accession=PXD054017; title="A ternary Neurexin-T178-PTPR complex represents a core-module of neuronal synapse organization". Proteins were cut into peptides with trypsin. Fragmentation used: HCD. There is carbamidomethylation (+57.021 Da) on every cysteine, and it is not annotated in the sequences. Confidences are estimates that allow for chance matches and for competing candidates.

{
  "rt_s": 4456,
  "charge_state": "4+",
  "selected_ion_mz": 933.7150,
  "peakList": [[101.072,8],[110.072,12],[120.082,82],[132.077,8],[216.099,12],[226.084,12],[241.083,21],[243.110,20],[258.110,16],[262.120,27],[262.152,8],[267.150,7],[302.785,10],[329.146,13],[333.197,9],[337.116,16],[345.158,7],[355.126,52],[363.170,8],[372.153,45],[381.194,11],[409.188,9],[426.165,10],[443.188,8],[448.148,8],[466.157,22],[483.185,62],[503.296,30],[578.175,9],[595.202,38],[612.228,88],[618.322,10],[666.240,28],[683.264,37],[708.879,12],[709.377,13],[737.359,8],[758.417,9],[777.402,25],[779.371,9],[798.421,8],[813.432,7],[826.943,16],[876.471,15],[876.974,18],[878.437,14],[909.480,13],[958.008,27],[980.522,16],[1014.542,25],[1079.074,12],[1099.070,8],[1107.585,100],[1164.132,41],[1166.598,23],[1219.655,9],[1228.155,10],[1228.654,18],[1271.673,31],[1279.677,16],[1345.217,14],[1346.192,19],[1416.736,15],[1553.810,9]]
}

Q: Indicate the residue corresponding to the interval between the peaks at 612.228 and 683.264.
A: The residue matching the gap of 71.036 is alanine (A), residue mass 71.037.

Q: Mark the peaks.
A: 262.152 (y2 +SR), 503.296 (y4 +LQ), 618.322 (y5 +D), 909.480 (y7 +YK), 980.522 (y8 +A), 1166.598 (y9 +W), 1279.677 (y10 +L), 1416.736 (y11 +H), 708.879 (y11++), 1553.810 (y12 +H), 777.402 (y12++), 826.943 (y13++ +V), 876.471 (y14++ +V), 958.008 (y15++ +Y), 1014.542 (y16++ +L), 1079.074 (y17++ +E), 1107.585 (y18++ +G), 1164.132 (y19++ +I), 1228.155 (y20++ +Q), 1271.673 (y21++ +S), 1345.217 (y22++ +F), 241.083 (b2 +(pyro)-QE), 355.126 (b3 +N), 483.185 (b4 +Q), 612.228 (b5 +E), 683.264 (b6 +A), 1099.070 (y18-NH3++), 1219.655 (y20-NH3++), 337.116 (b3-H2O), 466.157 (b4-NH3), 595.202 (b5-NH3), 666.240 (b6-NH3), 216.099 (int SQ), 243.110 (int NQ), 258.110 (int QE), 262.120 (int GGF), 329.146 (int QEA), 345.158 (int FSQ-H2O), 363.170 (int FSQ), 372.153 (int ENQ), 409.188 (int GGFF), 443.188 (int NQEA), 101.072 (imm(Q)), 110.072 (imm(H)), 120.082 (imm(F)), 709.377 (y11++ isotope), 876.974 (y14++ isotope), 1228.654 (y20++ isotope)

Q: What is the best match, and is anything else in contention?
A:
* (pyro)-QENQEAVGGFFSQIGELYVVHHLWAYKDLQSR - 0.99

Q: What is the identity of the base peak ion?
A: m/z 1107.585 represents y18++, namely the last 18 residues (GELYVVHHLWAYKDLQSR), charge 2+.

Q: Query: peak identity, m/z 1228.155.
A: The peak at m/z 1228.155 comes from y20++, that is, the last 20 residues (QIGELYVVHHLWAYKDLQSR), charge 2+.

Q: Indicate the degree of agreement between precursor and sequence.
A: By calculation the m/z is 933.7115, which means an error of +3.8 ppm.

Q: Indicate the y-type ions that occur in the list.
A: y2, y4, y5, y7, y8, y9, y10, y11, y12, y13, y14, y15, y16, y17, y18, y19, y20, y21 and y22.